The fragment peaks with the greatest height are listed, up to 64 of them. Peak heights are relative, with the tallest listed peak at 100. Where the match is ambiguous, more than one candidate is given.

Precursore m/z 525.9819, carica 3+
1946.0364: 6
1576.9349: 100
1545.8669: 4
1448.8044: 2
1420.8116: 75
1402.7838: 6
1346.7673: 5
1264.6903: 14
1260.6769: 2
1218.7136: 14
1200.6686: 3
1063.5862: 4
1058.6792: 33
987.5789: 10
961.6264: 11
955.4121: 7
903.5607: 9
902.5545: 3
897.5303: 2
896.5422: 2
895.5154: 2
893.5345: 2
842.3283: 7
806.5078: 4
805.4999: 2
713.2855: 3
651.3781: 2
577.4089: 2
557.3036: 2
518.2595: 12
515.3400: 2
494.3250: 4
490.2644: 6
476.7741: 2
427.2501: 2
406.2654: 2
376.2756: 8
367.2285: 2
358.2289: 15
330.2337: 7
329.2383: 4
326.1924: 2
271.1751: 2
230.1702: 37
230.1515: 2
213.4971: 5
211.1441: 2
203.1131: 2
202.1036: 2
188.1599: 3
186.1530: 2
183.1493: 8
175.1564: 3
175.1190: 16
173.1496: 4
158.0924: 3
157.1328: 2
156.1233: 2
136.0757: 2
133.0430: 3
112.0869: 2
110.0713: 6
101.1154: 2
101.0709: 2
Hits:
- (+229.16)-QC(+57.02)PPMK(+229.16)K(+229.16) (95%)
Elemental formula: C61[13C]12H125N14[15N]3O16S2
Intensity explained: 29%
Bonds covered: 4 of 6
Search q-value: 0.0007
From protein: Procollagen C-endopeptidase enhancer 1 (PCOLCE, Q15113)
Location: 388-394
Protein's organism: Homo sapiens
Precursor neutral mass: 1574.924 Da
Residues the ladder does not order: P4-K6
Assignments:
immonium Q 101.0709
immonium C(cam) 133.0430
whole tag 230.1702
a1 330.2337
b1 358.2289
y1 376.2756
a2 490.2644
b2 518.2595
y4 961.6264
y5 1058.6792
b6 1200.6686
y6 1218.7136

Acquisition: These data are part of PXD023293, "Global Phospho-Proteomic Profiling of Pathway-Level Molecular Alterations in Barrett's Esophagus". The sample under study is from Homo sapiens. The protein sample was treated with trypsin for digestion. MS used: Q Exactive HF-X. These are deconvoluted peaks, so an ion of higher charge, the precursor included, can appear at its 1+ m/z.